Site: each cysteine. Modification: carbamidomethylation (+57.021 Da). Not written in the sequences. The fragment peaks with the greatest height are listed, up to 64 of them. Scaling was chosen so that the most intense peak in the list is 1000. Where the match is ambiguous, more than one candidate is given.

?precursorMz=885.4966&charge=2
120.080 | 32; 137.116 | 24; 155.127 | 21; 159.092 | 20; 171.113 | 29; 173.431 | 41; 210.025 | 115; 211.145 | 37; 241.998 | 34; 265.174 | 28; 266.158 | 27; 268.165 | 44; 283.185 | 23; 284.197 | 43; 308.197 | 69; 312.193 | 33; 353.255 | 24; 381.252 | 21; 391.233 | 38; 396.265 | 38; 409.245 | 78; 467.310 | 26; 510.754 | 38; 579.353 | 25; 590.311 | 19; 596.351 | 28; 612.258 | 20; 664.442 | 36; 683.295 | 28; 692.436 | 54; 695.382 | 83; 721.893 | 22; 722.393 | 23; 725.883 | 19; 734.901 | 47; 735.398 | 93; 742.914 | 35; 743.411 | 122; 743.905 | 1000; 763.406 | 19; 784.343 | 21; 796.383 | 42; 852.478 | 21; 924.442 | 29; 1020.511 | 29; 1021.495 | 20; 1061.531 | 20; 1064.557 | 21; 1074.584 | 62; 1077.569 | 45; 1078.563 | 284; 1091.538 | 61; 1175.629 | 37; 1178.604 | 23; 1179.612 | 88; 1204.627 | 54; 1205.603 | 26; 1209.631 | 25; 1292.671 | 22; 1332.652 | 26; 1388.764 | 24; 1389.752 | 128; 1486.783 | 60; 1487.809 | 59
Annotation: y1 (155.13); y2 (283.19); y3 (396.27); y4 (467.31); y5 (596.35); y7 (852.48); y9 (1078.56); y10 (1179.61); y10++ (590.31); y12 (1389.75); y12++ (695.38); y13 (1486.78); y13++ (743.91); b2 (171.11); b3 (284.20); b4 (381.25); b7 (692.44); b14 (1487.81); y1-H2O (137.12); y2-H2O (265.17); y2-NH3 (266.16); y9-NH3 (1061.53); y13-H2O++ (734.90); y13-NH3++ (735.40); a4 (353.26); a7 (664.44); int. LP (211.15); int. GLP (268.17); int. LPP (308.20); int. PLT (312.19); int. PPLT (409.25)
Likeliest peptide: LGLPPLTPEQQEALQK(+8)
Probability: 0.99
PTMs: a heavy SILAC label on K16 | Elemental formula: C73[13C]6H132N18[15N]2O25 | Calculated mass: 1768.9814 Da | Error: -1.6 ppm | Bonds covered: 11 of 15 | Species: Homo sapiens | Precursor neutral mass: 1768.979 Da | Residues the ladder does not order: L1-G2, P5-L6, P8-E9

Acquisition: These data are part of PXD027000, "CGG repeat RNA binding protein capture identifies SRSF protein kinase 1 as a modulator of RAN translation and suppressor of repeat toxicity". The sample was taken from Homo sapiens. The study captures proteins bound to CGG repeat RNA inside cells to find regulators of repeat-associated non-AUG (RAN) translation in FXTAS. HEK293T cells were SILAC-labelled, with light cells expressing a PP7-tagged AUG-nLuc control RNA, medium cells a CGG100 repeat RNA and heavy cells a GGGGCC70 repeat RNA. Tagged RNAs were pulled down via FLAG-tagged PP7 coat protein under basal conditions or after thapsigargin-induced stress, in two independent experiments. Sample conditions: strain: HEK293T; material: cells; extract: FLAG pull-down of PP7-tagged RNA. Peptides were generated by digestion with trypsin. Fragmentation was carried out by HCD, with Orbitrap Fusion as the instrument.